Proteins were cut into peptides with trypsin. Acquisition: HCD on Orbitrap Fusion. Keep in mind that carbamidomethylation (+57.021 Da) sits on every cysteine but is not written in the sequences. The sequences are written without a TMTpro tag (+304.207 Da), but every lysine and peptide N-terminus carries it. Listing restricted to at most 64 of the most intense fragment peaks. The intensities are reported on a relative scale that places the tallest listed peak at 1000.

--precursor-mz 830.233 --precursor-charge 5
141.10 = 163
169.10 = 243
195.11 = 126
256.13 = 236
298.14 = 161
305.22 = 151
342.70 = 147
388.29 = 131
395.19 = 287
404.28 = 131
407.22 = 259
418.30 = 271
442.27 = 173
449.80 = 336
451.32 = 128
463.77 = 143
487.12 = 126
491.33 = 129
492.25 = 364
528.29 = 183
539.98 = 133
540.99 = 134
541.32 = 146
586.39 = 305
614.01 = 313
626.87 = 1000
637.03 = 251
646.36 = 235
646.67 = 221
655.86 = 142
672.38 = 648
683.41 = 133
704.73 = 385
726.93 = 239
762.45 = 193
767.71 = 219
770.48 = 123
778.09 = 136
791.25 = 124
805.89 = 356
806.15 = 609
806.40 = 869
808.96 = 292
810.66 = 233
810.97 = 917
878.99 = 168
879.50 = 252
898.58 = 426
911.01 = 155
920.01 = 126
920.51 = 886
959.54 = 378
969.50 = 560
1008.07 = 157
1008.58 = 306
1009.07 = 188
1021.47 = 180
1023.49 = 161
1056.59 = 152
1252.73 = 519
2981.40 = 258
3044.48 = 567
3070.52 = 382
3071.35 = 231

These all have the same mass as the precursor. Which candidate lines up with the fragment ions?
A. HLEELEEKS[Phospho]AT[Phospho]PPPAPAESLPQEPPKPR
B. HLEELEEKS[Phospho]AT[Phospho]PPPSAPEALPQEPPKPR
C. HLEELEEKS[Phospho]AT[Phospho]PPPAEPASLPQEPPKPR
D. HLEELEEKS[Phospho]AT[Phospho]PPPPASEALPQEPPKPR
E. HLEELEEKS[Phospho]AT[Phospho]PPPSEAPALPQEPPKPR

Pick C, HLEELEEKS[Phospho]AT[Phospho]PPPAEPASLPQEPPKPR. For the b and y ions, the match counts are 18 for A, 17 for B, 21 for C, 17 for D and 17 for E.

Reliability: 99%
Fragment matches: int(PA-CO) 141.10 | int(PA) 169.10 | int(PP) 195.11 | int(PAS) 256.13 | int(PAE) 298.14 | whole tag 305.22 | b3^2 342.70 | int(PPAE) 395.19 | b4^2 407.22 | b1 442.27 | y5^2 449.80 | b5^2 463.77 | int(PPPAE) 492.25 | b6^2 528.29 | y12^3 540.99 | y12^3+i 541.32 | y8^2 626.87 | y16^3 672.38 | y9^2 683.41 | y17^3 704.73 | y10^2 726.93 | y11^2 762.45 | b8^2 808.96 | y12^2 810.97 | b10-H3PO4^2 878.99 | b10-H3PO4^2+i 879.50 | y5 898.58 | y14^2 911.01 | y15^2 959.54 | b11-H3PO4^2 969.50 | y16^2 1008.07 | y16^2+i 1008.58 | y17^2 1056.59 | y8 1252.73